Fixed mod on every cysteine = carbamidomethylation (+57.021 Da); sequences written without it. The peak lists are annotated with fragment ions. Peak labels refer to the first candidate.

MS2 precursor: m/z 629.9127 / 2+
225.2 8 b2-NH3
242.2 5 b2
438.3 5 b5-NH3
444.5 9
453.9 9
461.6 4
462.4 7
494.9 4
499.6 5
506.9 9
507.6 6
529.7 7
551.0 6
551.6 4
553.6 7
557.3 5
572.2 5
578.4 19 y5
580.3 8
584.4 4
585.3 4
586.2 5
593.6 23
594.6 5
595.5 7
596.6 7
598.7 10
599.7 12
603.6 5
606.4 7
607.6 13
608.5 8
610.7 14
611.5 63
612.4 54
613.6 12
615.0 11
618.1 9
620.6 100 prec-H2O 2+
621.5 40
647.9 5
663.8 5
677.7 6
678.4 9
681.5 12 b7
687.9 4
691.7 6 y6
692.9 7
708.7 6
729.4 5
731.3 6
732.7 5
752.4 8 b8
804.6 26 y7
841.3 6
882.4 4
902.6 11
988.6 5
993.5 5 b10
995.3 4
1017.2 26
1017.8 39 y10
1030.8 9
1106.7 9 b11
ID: LQGGVLLAQILK(+6.02)
Match confidence: high
Molecular formula: C52[13C]6H105N15O15; Error: -0.6 ppm; Backbone bonds with an ion: 7 of 11; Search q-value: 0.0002; Protein's organism: Mus musculus; Precursor neutral mass: 1257.811 Da

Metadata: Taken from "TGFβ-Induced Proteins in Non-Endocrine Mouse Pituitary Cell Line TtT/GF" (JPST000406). Origin (species): Mus musculus. Sample conditions: strain: TtT/GF; material: cultured cells; silac mix: vehicle (light) and SB431542 TGFβ receptor I inhibitor (heavy); fraction: fraction 14. Digested with trypsin. The data come from LTQ Orbitrap. MS2 resolution: low (0.5 m/z tolerance).